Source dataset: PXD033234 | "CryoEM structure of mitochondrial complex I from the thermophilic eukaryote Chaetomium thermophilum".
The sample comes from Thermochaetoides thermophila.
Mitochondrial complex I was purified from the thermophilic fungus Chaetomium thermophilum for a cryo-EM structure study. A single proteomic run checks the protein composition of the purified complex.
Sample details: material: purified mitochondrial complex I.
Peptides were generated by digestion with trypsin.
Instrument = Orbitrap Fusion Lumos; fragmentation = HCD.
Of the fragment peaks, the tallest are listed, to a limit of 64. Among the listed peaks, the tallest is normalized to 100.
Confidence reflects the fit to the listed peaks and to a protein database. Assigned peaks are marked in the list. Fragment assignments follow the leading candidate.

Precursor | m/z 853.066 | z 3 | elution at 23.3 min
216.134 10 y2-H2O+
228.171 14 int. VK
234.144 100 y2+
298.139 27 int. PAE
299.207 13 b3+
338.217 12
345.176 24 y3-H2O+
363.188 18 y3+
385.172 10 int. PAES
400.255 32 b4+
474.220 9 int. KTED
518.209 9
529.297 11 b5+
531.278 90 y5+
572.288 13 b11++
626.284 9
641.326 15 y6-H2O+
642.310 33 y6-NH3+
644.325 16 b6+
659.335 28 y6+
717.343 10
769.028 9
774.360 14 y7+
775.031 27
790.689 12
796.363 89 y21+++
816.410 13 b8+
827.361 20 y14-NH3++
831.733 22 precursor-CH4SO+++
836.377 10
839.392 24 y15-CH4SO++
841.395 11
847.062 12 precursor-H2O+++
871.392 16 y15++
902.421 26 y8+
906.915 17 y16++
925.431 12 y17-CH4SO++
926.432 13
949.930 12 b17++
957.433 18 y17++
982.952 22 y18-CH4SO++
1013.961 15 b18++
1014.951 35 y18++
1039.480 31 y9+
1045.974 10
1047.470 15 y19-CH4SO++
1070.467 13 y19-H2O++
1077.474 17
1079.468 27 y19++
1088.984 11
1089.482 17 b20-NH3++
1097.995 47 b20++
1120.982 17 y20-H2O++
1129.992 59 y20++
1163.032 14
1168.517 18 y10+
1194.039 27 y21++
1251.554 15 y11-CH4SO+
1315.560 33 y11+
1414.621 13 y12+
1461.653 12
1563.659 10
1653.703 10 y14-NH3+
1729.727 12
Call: AVKTEDTAAQQVM[Oxidation]EHQDQPAESK (prob. 99%)
Mods: oxidation on M13
Calculated monoisotopic mass: 2556.1762 Da
Cleavages seen: 17 of 22
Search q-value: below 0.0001
Source protein: HIG1 domain-containing protein (CTHT_0048130, G0SAX4)
Location: 171-193
Taxon: Chaetomium thermophilum
Precursor neutral mass: 2556.176 Da